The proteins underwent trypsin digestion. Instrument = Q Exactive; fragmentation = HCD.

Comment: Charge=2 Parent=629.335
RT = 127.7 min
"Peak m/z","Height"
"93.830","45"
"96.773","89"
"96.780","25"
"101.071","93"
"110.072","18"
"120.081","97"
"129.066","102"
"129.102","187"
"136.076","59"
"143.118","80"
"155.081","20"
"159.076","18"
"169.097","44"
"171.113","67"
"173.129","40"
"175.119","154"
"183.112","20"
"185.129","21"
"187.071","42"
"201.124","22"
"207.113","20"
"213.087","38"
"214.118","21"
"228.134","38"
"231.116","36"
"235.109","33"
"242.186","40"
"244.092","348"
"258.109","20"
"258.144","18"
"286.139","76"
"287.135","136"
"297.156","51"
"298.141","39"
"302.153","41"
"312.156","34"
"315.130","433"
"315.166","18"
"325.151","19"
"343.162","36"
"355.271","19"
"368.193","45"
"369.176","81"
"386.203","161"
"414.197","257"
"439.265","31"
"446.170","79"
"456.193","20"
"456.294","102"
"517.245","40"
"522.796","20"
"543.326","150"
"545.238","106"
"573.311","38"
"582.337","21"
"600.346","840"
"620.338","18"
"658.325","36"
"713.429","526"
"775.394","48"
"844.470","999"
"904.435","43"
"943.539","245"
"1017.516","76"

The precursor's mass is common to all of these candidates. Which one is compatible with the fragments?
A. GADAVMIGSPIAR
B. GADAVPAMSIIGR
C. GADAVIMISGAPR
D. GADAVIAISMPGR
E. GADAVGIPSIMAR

A - GADAVMIGSPIAR. The number of matched b and y ions is 13 for A, 7 for B, 9 for C, 7 for D and 7 for E.

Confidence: confident, 99%
Marked peaks: 175.12 -> y1+; 456.29 -> y4+; 543.33 -> y5+; 600.35 -> y6+; 713.43 -> y7+; 844.47 -> y8+; 943.54 -> y9+; 129.07 -> b2+; 244.09 -> b3+; 315.13 -> b4+; 414.20 -> b5+; 545.24 -> b6+; 658.33 -> b7+; 439.27 -> y4-NH3+; 582.34 -> y6-H2O+; 101.07 -> a2+; 287.14 -> a4+; 386.20 -> a5+; 517.25 -> a6+; 143.12 -> int(AV-CO); 159.08 -> int(AD-CO); 171.11 -> int(AV); 185.13 -> int(IA); 187.07 -> int(AD); 231.12 -> int(VM); 258.11 -> int(ADA); 258.14 -> int(IGS); 286.14 -> int(DAV); 302.15 -> int(AVM)